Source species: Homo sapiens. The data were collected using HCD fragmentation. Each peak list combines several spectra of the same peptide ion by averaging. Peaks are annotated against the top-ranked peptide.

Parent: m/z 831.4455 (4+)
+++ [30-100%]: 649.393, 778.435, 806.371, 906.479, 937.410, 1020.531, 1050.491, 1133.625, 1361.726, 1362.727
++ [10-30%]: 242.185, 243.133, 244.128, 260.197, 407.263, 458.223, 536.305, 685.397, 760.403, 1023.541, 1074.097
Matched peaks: 260.20 [y2]; 407.26 [y3]; 536.31 [y4]; 649.39 [y5]; 778.44 [y6]; 906.48 [y7]; 1020.53 [y8]; 1133.63 [y9]; 1361.73 [y11]; 1023.54 [y17^2+]; 244.13 [b2]; 458.22 [b4]; 806.37 [b7]; 937.41 [b8]; 1050.49 [b9]; 760.40 [b13^2+]; 242.19 [y2-H2O]; 243.13 [EL internal]; 1362.73 [y11 M+1]
Best candidate: KDVDNAYMIKVELQSKVDLLNQEIEFLK (firm, 99%)
PTMs: none | Calculated mass: 3321.7530 Da | Protein match: Keratin, type II cytoskeletal 2 epidermal (KRT2, P35908) | Protein positions: 287-314 | Taxon: Homo sapiens | Stretches of unproven order: K1-D2, V3-D4, N5-Y7, K10-V11, E12-L13, Q14-V17, D18-L19, L27-K28